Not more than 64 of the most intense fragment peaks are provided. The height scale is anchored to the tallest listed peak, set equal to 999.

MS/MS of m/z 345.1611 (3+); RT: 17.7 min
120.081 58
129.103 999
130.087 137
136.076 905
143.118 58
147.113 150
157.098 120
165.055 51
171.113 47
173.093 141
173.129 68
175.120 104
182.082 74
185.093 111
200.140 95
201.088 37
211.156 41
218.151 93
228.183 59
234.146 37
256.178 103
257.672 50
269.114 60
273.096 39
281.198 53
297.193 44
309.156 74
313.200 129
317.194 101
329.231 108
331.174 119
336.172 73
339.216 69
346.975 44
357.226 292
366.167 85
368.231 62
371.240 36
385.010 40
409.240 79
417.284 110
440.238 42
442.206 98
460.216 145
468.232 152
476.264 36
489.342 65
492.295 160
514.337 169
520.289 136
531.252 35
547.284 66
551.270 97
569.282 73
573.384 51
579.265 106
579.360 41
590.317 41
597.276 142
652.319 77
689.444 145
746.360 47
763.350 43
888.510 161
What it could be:
1) AESSRHPSY 0.99
PTMs: none
Calculated mass: 1032.4625 Da
Mass error: -1.0 ppm
Bond coverage: 6 of 8
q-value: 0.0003
Protein: Palmitoyltransferase ZDHHC5 (ZDHHC5, Q9C0B5)
Neutral mass: 1032.461 Da
Order not shown by the fragments: A1-E2, S4-R5
Marked peaks: 182.082 y1 +Y, 269.114 y2 +S, 366.167 y3 +P, 746.360 y6 +SRH, 201.088 b2 +AE, 531.252 b5 +SSR, 173.093 a2, 136.076 imm. Y

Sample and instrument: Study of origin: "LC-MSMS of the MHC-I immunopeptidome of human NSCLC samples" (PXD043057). The sample was taken from Homo sapiens. Conditions of this sample: material: lung tumor tissue; clinical group: non-small cell lung carcinoma; extract: MHC class I immunoprecipitation (W6/32), eluted peptides. Prep note: protease digestion skipped. For these measurements the instrument was orbitrap.